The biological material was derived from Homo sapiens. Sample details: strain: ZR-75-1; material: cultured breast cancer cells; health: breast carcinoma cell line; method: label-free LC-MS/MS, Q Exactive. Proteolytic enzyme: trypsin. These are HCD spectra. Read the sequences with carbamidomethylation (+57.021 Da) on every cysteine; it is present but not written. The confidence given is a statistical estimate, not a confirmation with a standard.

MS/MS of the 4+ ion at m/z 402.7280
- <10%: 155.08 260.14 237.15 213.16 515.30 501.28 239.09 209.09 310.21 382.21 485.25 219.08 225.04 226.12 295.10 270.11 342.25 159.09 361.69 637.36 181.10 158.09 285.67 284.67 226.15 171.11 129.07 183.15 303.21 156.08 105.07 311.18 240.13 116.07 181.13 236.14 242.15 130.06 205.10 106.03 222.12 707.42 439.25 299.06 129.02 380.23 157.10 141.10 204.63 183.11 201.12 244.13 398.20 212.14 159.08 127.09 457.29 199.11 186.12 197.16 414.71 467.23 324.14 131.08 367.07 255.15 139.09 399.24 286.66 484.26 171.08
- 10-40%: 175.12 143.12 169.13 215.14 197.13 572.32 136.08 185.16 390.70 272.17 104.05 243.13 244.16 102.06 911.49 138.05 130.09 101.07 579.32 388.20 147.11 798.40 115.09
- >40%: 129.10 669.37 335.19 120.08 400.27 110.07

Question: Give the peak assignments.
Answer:
- y1 +R, 175.12
- y2 +P, 272.17
- y3 +K, 400.27
- y4 +D, 515.30
- y5 +G, 572.32
- y5(2+), 286.66
- y6 +P, 669.37
- y6(2+), 335.19
- y7 +E, 798.40
- y8 +L, 911.49
- b2 +MK, 260.14
- b3 +Q, 388.20
- b4 +L, 501.28
- y1-NH3, 158.09
- y2-NH3, 255.15
- y7-H2O(2+), 390.70
- b4-NH3, 484.26
- int. PGD, 270.11
- int. LPV, 310.21
- int. PVLE, 439.25
- Imm-Q, 101.07
- Imm-E, 102.06
- Imm-M, 104.05

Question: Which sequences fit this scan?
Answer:
1. MKQLPVLEPGDKPR [near certain]